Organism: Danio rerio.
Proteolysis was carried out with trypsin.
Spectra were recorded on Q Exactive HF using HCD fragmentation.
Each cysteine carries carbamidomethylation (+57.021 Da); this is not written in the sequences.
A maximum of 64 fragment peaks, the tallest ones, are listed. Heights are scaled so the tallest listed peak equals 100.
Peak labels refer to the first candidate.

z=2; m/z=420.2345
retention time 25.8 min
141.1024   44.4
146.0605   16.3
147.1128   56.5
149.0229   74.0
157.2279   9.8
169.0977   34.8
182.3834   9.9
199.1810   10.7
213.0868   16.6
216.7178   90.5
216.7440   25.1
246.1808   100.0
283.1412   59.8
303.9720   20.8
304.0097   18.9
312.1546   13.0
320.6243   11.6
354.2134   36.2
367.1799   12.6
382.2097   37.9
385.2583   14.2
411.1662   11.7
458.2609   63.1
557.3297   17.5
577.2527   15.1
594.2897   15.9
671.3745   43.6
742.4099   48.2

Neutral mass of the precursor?
A neutral mass of 838.454 Da follows from (m/z − 1.00728) × 2.

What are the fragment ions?
| m/z | ion |
|---|---|
| 147.1128 | y1 +K |
| 246.1808 | y2 +V |
| 458.2609 | y4 +PD |
| 557.3297 | y5 +V |
| 671.3745 | y6 +N |
| 742.4099 | y7 +A |
| 169.0977 | b2 +PA |
| 283.1412 | b3 +N |
| 382.2097 | b4 +V |
| 594.2897 | b6 +PD |
| 141.1024 | a2 |
| 354.2134 | a4 |
| 213.0868 | int(PD) |
| 312.1546 | int(VPD) |

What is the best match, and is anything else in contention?
PANVPDVK (confidence 99%)

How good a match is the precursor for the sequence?
A theoretical m/z of 420.2347 puts the error at -0.5 ppm.

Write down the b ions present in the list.
b2, b3, b4 and b6.

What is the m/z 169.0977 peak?
m/z 169.0977 is labelled b2, which refers to the first 2 residues (PA), charge 1+.